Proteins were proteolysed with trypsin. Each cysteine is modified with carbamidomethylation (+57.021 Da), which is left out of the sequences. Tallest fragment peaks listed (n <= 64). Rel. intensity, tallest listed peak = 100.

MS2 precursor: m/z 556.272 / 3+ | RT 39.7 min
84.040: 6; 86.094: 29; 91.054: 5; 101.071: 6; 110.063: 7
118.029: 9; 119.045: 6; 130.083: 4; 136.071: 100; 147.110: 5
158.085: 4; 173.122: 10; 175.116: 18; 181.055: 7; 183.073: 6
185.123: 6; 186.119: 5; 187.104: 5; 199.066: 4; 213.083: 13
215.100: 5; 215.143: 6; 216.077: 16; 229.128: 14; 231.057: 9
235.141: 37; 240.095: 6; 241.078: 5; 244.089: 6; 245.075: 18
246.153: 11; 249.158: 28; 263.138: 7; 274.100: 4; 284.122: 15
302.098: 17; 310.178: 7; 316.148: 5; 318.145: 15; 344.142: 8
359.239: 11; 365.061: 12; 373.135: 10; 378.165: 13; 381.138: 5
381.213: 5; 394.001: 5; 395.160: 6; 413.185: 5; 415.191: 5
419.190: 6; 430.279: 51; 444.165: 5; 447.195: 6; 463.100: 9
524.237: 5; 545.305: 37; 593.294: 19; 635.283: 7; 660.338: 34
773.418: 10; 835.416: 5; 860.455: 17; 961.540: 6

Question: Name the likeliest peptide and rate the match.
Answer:
1. YVDEQATSLDDALAR (confidence 0.99)

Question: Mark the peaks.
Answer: 86.094 is imm L/I, 101.071 is imm Q, 136.071 is a1, 175.116 is y1, 215.100 is internal-VD, 229.128 is y2-NH3, 231.057 is internal-DD, 235.141 is a2, 245.075 is internal-DE, 246.153 is y2, 263.138 is b2, 302.098 is internal-DDA, 316.148 is internal-SLD, 344.142 is internal-VDE, 359.239 is y3, 373.135 is internal-DEQ, 378.165 is b3, 430.279 is y4, 545.305 is y5, 635.283 is b5, 660.338 is y6, 773.418 is y7, 860.455 is y8

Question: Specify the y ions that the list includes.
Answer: y1, y2, y3, y4, y5, y6, y7 and y8.